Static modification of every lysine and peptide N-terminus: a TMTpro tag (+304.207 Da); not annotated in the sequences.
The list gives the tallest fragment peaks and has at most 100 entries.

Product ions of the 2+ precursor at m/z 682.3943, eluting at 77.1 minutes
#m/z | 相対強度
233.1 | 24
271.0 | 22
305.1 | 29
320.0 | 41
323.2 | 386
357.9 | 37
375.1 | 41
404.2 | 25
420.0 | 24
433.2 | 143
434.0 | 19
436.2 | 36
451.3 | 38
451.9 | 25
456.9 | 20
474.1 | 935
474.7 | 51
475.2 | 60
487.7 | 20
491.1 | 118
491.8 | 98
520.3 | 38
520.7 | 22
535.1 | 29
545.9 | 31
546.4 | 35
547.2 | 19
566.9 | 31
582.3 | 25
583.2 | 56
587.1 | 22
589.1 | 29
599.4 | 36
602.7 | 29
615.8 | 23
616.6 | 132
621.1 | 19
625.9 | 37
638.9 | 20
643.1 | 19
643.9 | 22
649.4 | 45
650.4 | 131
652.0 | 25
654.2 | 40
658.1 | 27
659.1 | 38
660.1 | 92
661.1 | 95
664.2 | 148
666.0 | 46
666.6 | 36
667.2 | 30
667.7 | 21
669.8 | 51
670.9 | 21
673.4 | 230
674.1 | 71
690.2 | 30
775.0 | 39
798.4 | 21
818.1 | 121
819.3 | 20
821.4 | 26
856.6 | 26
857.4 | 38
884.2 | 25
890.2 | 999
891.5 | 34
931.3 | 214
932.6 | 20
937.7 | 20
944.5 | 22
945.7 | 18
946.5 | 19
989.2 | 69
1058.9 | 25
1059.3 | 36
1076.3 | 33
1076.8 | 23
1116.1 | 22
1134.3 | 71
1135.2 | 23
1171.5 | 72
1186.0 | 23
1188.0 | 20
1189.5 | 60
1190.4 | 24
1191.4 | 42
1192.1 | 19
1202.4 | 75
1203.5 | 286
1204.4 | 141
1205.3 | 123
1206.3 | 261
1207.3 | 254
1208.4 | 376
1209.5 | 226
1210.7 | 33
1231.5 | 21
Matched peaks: 890.2: b6 | 474.1: y4 | 673.4: parent-H2O^2 | 931.3: y9 | 433.2: b1 | 818.1: y8 | 1171.5: b9-H2O | 989.2: b7 | 1189.5: b9 | 375.1: y3 | 690.2: y6 | 1190.4: b9 M+1 | 434.0: b1 M+1
What it could be:
- QLGASEVISR (0.75)
- none of these (0.25)
Neutral mass: 1362.774 Da

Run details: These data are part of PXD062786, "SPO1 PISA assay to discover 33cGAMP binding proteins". The sample comes from Bacillus phage SPO1. Recorded for this sample: material: phage-infected cell lysate; extract: soluble protein after heat treatment (PISA); multiplexed conditions: buffer control, 3′3′-cGAMP 200 µM, 3′3′-cGG 200 µM; heat gradient 48–58 °C. Proteins were proteolysed with trypsin. Note that the data were acquired on Orbitrap Eclipse with CID fragmentation. Fragment tolerance: 0.5 m/z.